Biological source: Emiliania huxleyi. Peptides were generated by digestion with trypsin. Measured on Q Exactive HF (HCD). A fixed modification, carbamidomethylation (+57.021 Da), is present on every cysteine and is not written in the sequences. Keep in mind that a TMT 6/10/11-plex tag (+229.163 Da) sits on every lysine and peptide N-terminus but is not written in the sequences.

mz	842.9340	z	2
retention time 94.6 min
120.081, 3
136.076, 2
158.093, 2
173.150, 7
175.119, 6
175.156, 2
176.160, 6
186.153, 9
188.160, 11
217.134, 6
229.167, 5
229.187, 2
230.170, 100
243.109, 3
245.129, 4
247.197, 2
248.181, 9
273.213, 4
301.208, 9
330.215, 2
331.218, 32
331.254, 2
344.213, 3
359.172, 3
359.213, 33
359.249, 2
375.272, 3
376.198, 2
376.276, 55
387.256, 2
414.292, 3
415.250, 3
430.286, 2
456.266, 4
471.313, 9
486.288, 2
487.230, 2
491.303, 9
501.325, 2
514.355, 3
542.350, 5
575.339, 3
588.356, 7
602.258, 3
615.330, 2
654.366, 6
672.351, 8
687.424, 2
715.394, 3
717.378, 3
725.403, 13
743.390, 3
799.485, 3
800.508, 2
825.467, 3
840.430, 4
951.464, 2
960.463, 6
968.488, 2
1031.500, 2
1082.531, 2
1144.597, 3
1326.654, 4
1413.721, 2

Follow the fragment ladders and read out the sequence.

From precursor m/z 842.9340 and charge 2+, the neutral mass comes to 1683.853 Da.

From the C-terminus, the y series, with water plus one proton (19.018) as its origin:
y1 376.276: +357.258 = K(+229.16)
y2 491.303: +115.027 = D
y3 654.366: +163.063 = Y
y4 725.403: +71.037 = A
y5 840.430: +115.027 = D
y6 968.488: +128.058 = Q
y7 1082.531: +114.043 = N
y9 1326.654: +244.123 = a mass that would fit F + P, or L/I + M
Intact peptide (MH+) less the final y ion: 358.21 = E with the terminal +229.16

b ladder from the N-terminus, baseline proton = 1.007:
b1 359.213: +358.206 = E with the terminal +229.16
b2 456.266: +97.053 = P
b4 717.378: +261.112 = a mass that would fit F + N
b6 960.463: +243.085 = a mass that would fit D + Q, or E + N, or G + W
b7 1031.500: +71.037 = A
From the final b ion to the full peptide (MH+, water subtracted): 635.35 = a gap of unknown composition

From b 456.266, y 1082.531 and the neutral mass: 147.07 = F

Peptide matched to the spectrum: EPFNQDAYDK, computed mass 1683.851 Da.

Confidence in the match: high
Ion assignments:
immonium F 120.081
immonium Y 136.076
internal-PF-28 217.134
tag ion 230.170
internal-NQ 243.109
internal-PF 245.129
a1 331.218
internal-PFN 359.172
b1 359.213
y1-17 359.249
y1 376.276
b2 456.266
internal-PFNQ 487.230
y2 491.303
a3 575.339
internal-PFNQD 602.258
y3 654.366
b4 717.378
y4 725.403
y5 840.430
y6-17 951.464
b6 960.463
y6 968.488
b7 1031.500
y7 1082.531
y9 1326.654